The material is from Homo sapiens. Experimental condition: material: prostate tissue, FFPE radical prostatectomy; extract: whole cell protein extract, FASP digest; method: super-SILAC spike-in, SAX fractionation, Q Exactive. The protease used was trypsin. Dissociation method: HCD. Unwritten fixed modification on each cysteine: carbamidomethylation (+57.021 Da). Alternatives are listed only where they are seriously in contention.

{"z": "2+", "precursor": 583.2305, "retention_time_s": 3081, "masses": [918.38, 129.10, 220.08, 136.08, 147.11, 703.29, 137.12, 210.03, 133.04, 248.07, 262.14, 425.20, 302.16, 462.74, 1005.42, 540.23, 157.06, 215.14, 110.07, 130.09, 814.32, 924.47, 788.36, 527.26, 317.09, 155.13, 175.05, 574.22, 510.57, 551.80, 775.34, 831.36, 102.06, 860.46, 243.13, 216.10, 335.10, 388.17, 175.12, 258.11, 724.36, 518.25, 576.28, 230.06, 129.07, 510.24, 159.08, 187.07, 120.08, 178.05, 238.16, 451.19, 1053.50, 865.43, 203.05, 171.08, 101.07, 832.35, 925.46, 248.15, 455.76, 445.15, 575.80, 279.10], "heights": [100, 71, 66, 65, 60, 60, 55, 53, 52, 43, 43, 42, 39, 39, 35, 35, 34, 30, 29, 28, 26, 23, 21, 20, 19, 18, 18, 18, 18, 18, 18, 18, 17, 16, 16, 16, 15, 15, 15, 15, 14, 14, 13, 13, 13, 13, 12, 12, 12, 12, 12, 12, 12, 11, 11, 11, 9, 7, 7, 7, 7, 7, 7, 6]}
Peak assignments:
101.07 → Imm-Q
129.10 → y1-H2O
130.09 → y1-NH3
133.04 → a1
136.08 → Imm-Y
147.11 → y1
216.10 → SQ internal
220.08 → a2
230.06 → b2-H2O
248.07 → b2
262.14 → y2
279.10 → YD internal
317.09 → b3-H2O
335.10 → b3
425.20 → y3
445.15 → b4-H2O
451.19 → y7-NH3^2
540.23 → y4
574.22 → precursor-H2O^2
703.29 → y5
814.32 → y6-NH3
918.38 → y7
1005.42 → y8
Possible peptides:
1. CSSQYDYDK (prob. 99%)
Elemental formula: C48H68N12O20S
Theoretical neutral mass: 1164.4394 Da
Mass error: +6.1 ppm
Source protein: Probable E3 ubiquitin-protein ligase HECTD4 (HECTD4, Q9Y4D8)
Protein positions: 669-677
Observed mass: 1164.446 Da
Order taken from the database: none